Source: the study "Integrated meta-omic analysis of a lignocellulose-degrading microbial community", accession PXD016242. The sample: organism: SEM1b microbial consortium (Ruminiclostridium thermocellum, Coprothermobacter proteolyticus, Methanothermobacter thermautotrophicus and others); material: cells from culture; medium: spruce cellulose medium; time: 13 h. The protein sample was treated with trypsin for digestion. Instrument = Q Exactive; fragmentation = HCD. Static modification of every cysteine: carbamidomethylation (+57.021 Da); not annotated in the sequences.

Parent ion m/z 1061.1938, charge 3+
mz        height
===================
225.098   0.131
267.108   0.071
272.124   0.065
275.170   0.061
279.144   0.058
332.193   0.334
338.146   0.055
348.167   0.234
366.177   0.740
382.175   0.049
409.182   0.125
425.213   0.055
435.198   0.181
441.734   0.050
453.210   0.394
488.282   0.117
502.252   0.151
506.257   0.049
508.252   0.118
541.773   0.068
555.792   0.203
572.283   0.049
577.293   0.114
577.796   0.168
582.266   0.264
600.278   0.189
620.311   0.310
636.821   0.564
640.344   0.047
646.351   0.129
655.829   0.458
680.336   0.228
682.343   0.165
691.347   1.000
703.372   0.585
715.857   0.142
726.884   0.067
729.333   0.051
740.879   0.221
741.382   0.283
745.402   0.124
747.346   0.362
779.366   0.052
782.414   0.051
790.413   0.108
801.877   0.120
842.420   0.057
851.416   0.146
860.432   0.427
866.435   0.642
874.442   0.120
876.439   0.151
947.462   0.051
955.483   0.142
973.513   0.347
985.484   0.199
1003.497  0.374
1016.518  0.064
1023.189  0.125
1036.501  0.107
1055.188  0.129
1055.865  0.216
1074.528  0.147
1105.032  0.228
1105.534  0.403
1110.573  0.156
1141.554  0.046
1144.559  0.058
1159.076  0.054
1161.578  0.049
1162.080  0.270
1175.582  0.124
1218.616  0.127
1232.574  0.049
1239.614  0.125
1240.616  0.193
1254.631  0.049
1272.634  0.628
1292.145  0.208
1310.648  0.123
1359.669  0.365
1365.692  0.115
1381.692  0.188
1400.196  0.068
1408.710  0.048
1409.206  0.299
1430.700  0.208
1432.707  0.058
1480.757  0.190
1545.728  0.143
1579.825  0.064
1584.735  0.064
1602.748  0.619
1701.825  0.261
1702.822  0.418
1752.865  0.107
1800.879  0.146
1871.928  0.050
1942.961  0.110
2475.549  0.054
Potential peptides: {"DIHSFFLIHEAAVVGDASPTAHYGGTGVGGAK": "99%"}
Modified residues: none
Chemical formula: C143H213N39O44
Bonds covered: 25 of 31
Protein: Flavodoxin family protein (HA285_08325, A0A7J4MXX5)
Organism: Methanothermobacter thermautotrophicus
Measured neutral mass: 3180.560 Da
Order not shown by the fragments: D1-H3, G25-T26, G27-V28, G30-K32
Ions assigned: 275.170 -> y3, 332.193 -> y4, 488.282 -> y6, 646.351 -> y8, 703.372 -> y9, 866.435 -> y10, 1003.497 -> y11, 502.252 -> y11(2+), 1074.528 -> y12, 1175.582 -> y13, 1272.634 -> y14, 636.821 -> y14(2+), 1359.669 -> y15, 680.336 -> y15(2+), 1430.700 -> y16, 715.857 -> y16(2+), 1545.728 -> y17, 1602.748 -> y18, 801.877 -> y18(2+), 1701.825 -> y19, 851.416 -> y19(2+), 1800.879 -> y20, 1871.928 -> y21, 1942.961 -> y22, 1036.501 -> y23(2+), 1105.032 -> y24(2+), 1161.578 -> y25(2+), 1408.710 -> y29(2+), 366.177 -> b3, 453.210 -> b4, 600.278 -> b5, 747.346 -> b6, 860.432 -> b7, 973.513 -> b8, 1110.573 -> b9, 555.792 -> b9(2+), 1239.614 -> b10, 620.311 -> b10(2+), 1310.648 -> b11, 655.829 -> b11(2+), 1381.692 -> b12, 691.347 -> b12(2+), 1480.757 -> b13, 740.879 -> b13(2+), 1579.825 -> b14, 790.413 -> b14(2+), 876.439 -> b16(2+), 955.483 -> b18(2+), 425.213 -> y10-NH3(2+), 985.484 -> y11-H2O, 1254.631 -> y14-H2O, 1584.735 -> y18-H2O, 1400.196 -> y29-NH3(2+), 348.167 -> b3-H2O, 435.198 -> b4-H2O, 582.266 -> b5-H2O, 729.333 -> b6-H2O, 842.420 -> b7-H2O, 682.343 -> b12-H2O(2+), 572.283 -> a5, 1055.188 -> prec-H2O(3+), 225.098 -> int HS, 267.108 -> int HE, 272.124 -> int EAA, 338.146 -> int HEA, 382.175 -> int SFF, 409.182 -> int HEAA, 741.382 -> b13(2+) iso1, 1105.534 -> y24(2+) iso1, 1702.822 -> y19 iso1